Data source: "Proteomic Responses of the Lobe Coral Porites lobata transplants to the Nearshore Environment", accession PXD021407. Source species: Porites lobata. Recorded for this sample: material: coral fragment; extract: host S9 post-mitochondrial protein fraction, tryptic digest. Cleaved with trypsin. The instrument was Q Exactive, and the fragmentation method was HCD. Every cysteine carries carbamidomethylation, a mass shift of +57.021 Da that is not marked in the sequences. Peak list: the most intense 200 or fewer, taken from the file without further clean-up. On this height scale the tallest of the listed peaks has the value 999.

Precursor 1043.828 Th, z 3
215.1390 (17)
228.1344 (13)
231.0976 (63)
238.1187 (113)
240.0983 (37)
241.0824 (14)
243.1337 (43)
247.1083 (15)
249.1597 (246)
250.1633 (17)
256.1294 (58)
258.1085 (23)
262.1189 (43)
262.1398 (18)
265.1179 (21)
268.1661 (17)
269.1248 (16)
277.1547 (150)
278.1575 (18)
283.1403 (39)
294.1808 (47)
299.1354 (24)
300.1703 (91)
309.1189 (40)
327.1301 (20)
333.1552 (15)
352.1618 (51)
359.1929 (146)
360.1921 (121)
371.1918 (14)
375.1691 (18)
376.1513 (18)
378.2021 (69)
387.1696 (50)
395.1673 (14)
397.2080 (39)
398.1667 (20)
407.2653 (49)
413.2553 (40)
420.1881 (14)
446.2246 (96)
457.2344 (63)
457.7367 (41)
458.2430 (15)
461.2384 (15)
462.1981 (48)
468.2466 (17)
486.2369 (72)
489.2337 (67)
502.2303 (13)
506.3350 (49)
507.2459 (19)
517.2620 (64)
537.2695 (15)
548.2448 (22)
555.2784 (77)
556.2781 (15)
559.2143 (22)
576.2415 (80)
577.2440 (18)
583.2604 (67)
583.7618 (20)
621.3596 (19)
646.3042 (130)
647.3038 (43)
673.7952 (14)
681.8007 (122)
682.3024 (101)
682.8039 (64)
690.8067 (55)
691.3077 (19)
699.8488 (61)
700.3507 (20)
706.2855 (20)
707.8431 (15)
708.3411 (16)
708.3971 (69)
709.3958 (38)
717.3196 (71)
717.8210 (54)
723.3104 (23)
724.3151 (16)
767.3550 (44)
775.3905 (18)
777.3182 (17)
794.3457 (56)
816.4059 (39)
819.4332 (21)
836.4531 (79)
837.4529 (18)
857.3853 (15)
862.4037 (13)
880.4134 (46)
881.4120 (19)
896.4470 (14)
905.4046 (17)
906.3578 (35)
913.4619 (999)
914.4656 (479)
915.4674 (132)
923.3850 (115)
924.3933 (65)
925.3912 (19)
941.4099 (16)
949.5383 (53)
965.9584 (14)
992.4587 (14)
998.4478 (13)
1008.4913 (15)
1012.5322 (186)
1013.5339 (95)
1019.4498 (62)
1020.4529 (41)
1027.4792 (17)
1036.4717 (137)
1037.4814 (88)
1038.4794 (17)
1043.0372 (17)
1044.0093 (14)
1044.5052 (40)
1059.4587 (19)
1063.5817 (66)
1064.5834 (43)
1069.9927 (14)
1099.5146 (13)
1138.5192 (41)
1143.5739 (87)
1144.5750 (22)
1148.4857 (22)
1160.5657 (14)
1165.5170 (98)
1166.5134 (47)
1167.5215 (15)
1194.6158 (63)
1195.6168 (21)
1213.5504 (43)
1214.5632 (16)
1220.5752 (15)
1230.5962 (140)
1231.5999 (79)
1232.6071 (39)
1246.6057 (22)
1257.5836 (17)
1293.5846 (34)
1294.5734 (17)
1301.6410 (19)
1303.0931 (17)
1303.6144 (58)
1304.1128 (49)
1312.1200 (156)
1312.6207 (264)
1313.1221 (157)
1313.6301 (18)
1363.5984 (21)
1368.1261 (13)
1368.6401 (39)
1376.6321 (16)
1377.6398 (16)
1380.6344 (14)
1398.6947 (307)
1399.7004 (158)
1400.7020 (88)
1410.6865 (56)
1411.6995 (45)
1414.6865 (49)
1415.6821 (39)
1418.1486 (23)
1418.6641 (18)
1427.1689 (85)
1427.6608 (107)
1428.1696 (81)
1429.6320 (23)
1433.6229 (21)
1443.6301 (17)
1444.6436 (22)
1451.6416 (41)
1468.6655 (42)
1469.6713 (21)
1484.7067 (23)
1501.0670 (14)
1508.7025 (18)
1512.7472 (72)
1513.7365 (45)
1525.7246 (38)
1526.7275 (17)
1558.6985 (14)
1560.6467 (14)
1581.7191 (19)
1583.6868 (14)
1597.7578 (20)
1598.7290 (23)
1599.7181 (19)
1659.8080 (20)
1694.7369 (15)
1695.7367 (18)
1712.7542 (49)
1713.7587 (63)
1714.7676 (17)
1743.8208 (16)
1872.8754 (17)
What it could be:
#1 LYTEPSSTLHQEFADSEMNLQSDVLFK, firm
Molecular formula: C138H209N33O48S
Theoretical neutral mass: 3128.4648 Da
Backbone bonds with an ion: 18 of 26
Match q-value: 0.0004
Precursor neutral mass: 3128.462 Da
Residues the ladder does not order: P5-Q11, S16-E17, F26-K27
Fragment ions: 249.16 a2 | 250.16 a2 iso1 | 277.15 b2 | 278.16 b2 iso1 | 294.18 y2 | 378.20 b3 | 395.17 internal HQE | 407.27 y3 | 489.23 b4-H2O | 506.34 y4 | 507.25 b4 | 621.36 y5 | 708.40 y6 | 709.40 y6 iso1 | 767.36 b13(2+) | 819.43 y7-NH3 | 836.45 y7 | 837.45 y7 iso1 | 949.54 y8 | 992.46 y17-NH3(2+) | 1063.58 y9 | 1064.58 y9 iso1 | 1138.52 b20-H2O(2+) | 1194.62 y10 | 1195.62 y10 iso1 | 1303.61 y23-NH3(2+) | 1304.11 y23-NH3(2+) iso1 | 1312.12 y23(2+) | 1312.62 y23(2+) iso1 | 1313.12 y23(2+) iso2 | 1313.63 y23(2+) iso3 | 1368.13 y24-NH3(2+) | 1368.64 b12-H2O | 1376.63 y24(2+) | 1410.69 y12 | 1411.70 y12 iso1 | 1418.15 y25-H2O(2+) | 1427.17 y25(2+) | 1427.66 y25(2+) iso1 | 1428.17 y25(2+) iso2 | 1508.70 y26(2+) | 1525.72 y13 | 1526.73 y13 iso1 | 1743.82 y15 | 1872.88 y16